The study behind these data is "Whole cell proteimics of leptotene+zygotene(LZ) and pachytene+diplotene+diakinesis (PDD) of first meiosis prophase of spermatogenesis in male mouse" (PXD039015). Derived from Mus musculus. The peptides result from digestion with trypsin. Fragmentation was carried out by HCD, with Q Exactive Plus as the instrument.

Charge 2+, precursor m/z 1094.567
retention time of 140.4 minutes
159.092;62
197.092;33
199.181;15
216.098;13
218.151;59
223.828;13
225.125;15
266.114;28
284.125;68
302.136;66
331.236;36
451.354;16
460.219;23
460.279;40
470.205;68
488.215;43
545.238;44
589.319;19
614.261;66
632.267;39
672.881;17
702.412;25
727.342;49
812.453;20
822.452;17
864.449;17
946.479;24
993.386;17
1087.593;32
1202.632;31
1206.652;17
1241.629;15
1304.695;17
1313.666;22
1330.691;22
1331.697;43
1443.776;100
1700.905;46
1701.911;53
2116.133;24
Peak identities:
y2	218.151
y3	331.236
y4	460.279
y5	589.319
y6	702.412
y9	1087.593
y10	1202.632
y11	1330.691
y12	1443.776
y14(2+)	822.452
y15	1700.905
b3	302.136
b4	488.215
b5	545.238
b6	632.267
y7-18	812.453
y11-17	1313.666
b2-18	197.092
b3-18	284.125
b4-18	470.205
b6-18	614.261
b7-18	727.342
a4	460.219
imm. W	159.092
y15 M+1	1701.911
Putative peptide: (ac)-ATSWGSILQDEKQLEELAK (99%)
Mods: acetylation on the N-terminus | Chemical formula: C96H154N24O34 | Calculated mass: 2187.1059 Da | Intensity explained: 79% | Bond coverage: 13 of 18 | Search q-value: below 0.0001 | From protein: Glutathione synthetase (Gss, P51855) | Location: 2-20 | Organism: Mus musculus | Observed mass: 2187.119 Da | Stretches of unproven order: A1-S3, E11-Q13, A18-K19